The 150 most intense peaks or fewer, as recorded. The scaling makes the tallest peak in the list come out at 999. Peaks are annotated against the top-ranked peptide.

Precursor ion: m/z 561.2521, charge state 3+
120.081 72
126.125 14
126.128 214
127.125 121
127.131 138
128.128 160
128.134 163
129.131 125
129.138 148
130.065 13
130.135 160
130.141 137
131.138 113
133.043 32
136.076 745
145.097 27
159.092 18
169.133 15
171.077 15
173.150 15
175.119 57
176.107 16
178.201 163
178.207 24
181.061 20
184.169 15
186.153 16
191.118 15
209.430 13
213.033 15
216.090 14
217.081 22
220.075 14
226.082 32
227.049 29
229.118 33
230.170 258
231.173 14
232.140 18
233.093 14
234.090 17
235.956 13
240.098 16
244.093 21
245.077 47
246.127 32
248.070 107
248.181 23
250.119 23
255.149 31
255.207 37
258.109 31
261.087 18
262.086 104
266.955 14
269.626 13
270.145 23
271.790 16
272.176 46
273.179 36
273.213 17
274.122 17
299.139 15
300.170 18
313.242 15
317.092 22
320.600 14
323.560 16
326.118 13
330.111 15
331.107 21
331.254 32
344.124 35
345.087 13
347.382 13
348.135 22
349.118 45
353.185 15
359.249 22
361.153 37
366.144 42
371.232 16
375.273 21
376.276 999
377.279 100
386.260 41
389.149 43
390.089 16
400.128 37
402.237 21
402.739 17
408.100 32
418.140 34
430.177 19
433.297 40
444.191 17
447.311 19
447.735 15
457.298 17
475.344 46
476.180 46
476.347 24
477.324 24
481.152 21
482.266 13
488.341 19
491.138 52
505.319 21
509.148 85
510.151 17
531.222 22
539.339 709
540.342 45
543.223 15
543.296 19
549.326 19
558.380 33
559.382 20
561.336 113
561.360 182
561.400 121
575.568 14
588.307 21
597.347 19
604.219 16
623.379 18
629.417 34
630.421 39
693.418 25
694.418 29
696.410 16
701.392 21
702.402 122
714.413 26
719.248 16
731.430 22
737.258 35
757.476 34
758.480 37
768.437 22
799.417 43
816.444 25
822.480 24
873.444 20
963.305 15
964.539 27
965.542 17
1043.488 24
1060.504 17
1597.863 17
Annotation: y1 +K[TMT6plex] = 376.28; y2 +Y = 539.34; y3 +Y = 702.40; y4 +N = 816.44; y6 +DE = 1060.50; b2 +TC[Carbamidomethyl] = 262.09; b3 +S = 349.12; b4 +C[Carbamidomethyl] = 509.15; b6 +LD = 737.26; y1-NH3 = 359.25; y4-NH3 = 799.42; y6-NH3 = 1043.49; b3-H2O = 331.11; b4-H2O = 491.14; b5-H2O = 604.22; b6-H2O = 719.25; a2 = 234.09; a4 = 481.15; DE-CO internal = 217.08; C[Carbamidomethyl]S-CO internal = 220.08; EN-H2O internal = 226.08; LD internal = 229.12; EN internal = 244.09; DE internal = 245.08; C[Carbamidomethyl]L-CO internal = 246.13; C[Carbamidomethyl]S internal = 248.07; C[Carbamidomethyl]L internal = 274.12; SC[Carbamidomethyl]L internal = 361.15; C[Carbamidomethyl]LD internal = 389.15; C[Carbamidomethyl]SC[Carbamidomethyl]-H2O internal = 390.09; C[Carbamidomethyl]SC[Carbamidomethyl] internal = 408.10; SC[Carbamidomethyl]LD internal = 476.18; imm. C(cam) = 133.04; imm. Y = 136.08; tag ion = 230.17; reporter ion = 126.13; reporter ion = 126.13; reporter ion = 127.13; reporter ion = 127.13; reporter ion = 128.13; reporter ion = 128.13; reporter ion = 129.13; reporter ion = 129.14; reporter ion = 130.14; reporter ion = 130.14; reporter ion = 131.14; tag ion isotope = 231.17; y1 isotope = 377.28; b4 isotope = 510.15; y2 isotope = 540.34
Top hit: TC[Carbamidomethyl]SC[Carbamidomethyl]LDENYYK[TMT6plex] 99%
PTMs: carbamidomethylation on C2, carbamidomethylation on C4 and a TMT 6/10/11-plex tag on K11
Calculated mass: 1680.7326 Da
Bonds covered: 9 of 10
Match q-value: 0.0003
Protein's organism: Mus musculus
Order not fixed by the main ion series: T1-C2

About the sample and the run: Biological source: Mus musculus. Sample conditions: run type: fraction series; material: liver; genotype: Hlcs floxed; time: 24 h fasted; tmt mix: eGFP-injected control and iCre-injected Hlcs liver knockout; fraction: 5. The protease here was trypsin. The instrument in this experiment was Orbitrap Fusion Lumos; ions were fragmented by HCD.